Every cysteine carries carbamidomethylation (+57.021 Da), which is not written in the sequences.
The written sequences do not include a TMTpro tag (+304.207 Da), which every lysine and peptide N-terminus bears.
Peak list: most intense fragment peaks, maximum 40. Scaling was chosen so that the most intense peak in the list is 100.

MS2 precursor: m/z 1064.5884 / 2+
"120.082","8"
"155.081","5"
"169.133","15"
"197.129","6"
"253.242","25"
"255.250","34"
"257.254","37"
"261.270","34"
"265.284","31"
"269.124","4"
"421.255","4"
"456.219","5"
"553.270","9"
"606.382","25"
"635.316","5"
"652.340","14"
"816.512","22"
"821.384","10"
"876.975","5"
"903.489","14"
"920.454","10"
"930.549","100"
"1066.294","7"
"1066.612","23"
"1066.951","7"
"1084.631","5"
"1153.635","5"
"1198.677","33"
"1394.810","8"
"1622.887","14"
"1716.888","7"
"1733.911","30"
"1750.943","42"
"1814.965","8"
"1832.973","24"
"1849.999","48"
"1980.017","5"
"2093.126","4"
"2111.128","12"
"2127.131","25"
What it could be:
1) ISTPLNPGNPVNNQVFI: firm
Chemical formula: C90[13C]7H155N23[15N]2O28
Calculated mass: 2127.1649 Da
Bond coverage: 9 of 16
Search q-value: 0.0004
Measured neutral mass: 2127.162 Da
Specificity: one end was not made by the enzyme
Peak annotations:
m/z 120.082: F immonium
m/z 155.081: internal PG
m/z 169.133: internal PV-CO
m/z 197.129: internal PV
m/z 269.124: internal NPG
m/z 456.219: internal VNNQ
m/z 553.270: internal PVNNQ
m/z 606.382: b3
m/z 652.340: internal PVNNQV
m/z 816.512: b5
m/z 930.549: b6
m/z 1066.612: b8-H2O
m/z 1084.631: b8
m/z 1198.677: b9
m/z 1394.810: b11
m/z 1622.887: b13
m/z 1733.911: b14-NH3
m/z 1750.943: b14
m/z 1832.973: b15-NH3
m/z 1849.999: b15
m/z 1980.017: b16-NH3

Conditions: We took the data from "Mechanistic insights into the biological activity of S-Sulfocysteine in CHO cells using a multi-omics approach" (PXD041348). The specimen is from Cricetulus griseus. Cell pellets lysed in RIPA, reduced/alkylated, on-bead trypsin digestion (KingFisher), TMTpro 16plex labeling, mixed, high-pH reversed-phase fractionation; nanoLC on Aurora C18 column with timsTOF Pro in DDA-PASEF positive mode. The peptides come from proteins digested with trypsin. For these measurements the instrument was timsTOF Pro.